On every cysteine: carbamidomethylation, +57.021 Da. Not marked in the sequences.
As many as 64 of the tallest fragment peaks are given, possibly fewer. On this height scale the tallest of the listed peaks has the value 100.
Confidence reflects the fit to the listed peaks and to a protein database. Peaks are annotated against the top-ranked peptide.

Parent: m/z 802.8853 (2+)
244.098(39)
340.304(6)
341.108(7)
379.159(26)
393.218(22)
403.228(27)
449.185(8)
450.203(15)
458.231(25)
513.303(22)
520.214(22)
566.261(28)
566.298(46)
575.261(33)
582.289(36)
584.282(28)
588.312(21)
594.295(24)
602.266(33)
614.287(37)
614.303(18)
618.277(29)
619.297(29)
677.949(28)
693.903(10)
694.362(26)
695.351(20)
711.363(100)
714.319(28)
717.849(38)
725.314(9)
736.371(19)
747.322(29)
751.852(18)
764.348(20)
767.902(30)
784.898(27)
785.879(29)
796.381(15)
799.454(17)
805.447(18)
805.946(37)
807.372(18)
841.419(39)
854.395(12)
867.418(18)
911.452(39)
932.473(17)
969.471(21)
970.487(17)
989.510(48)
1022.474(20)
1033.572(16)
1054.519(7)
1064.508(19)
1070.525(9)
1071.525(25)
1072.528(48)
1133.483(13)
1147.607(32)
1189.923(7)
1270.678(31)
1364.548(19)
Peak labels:
y3+ 403.228
y4+ 566.298
y5+ 694.362
y6+ 841.419
y7+ 969.471
y8+ 1070.525
y11++ 717.849
b7+ 764.348
y9-NH3++ 584.282
b6-H2O+ 618.277
b7-NH3+ 747.322
b9-NH3+ 1022.474
int YNT 379.159
Sequences that fit:
1. GLSYNTQFQYEVR | secure, 99%
Mods: none | Matched intensity: 23% | Bonds covered: 7 of 12 | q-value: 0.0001 | Observed mass: 1603.756 Da | Order taken from the database: G1-L2, S3-N5, E11-R13

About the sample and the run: Origin (species): Flavobacterium johnsoniae. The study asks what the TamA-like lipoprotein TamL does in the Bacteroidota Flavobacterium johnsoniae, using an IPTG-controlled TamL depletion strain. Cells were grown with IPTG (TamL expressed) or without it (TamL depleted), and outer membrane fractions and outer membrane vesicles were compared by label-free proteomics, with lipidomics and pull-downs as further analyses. Experimental condition: medium: CYE medium. Digestion: trypsin. Recorded on timsTOF Pro.